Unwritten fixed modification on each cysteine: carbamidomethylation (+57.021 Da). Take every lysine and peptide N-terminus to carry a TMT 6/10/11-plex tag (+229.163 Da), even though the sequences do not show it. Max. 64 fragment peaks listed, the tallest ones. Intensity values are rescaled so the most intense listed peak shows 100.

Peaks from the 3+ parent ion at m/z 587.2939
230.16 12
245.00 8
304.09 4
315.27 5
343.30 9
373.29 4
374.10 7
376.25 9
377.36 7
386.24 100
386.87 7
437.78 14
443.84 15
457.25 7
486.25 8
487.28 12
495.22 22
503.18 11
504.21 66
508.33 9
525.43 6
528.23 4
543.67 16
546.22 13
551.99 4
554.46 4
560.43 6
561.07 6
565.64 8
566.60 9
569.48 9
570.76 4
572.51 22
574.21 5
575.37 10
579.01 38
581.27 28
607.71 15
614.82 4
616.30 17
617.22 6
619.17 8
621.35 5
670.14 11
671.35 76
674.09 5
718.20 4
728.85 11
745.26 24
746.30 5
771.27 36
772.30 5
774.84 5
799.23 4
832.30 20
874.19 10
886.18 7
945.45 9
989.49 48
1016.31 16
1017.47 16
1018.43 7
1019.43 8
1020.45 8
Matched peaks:
mz,ion
304.09,y2 +ER
546.22,y4 +NQ
674.09,y6 +GA
771.27,y7 +P
386.24,y7^2
886.18,y8 +D
443.84,y8^2
508.33,y9^2 +E
343.30,b1 +L
616.30,b4 +SSV
745.26,b5 +E
989.49,b7 +ED
495.22,b7^2
543.67,b8^2 +P
607.71,b10^2 +GA
728.85,b12^2 +NQ
528.23,y4-H2O
315.27,a1
572.51,b9^2 or y10^2
581.27,precursor-H2O^3
746.30,b5 iso1
772.30,y7 iso1
Possible peptides:
1. LSSVEEDPGANQER, probability 99%
Modified residues: only the fixed ones | Precursor mass error: +0.7 ppm | Intensity explained: 46% | Cleavages seen: 8 of 13 | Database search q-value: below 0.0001 | Protein match: 3-hydroxy-3-methylglutaryl-coenzyme A reductase (Hmgcr, Q01237) | Residues: 382-395 | Species: Mus musculus | Stretches of unproven order: S2-V4, G9-A10, N11-Q12, E13-R14

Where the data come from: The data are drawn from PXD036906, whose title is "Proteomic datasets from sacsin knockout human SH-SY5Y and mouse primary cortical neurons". Sampled organism(s): Mus musculus. Enzyme: trypsin. Fragment ions were generated by CID. Low-resolution MS/MS; allow 0.5 m/z on fragment masses.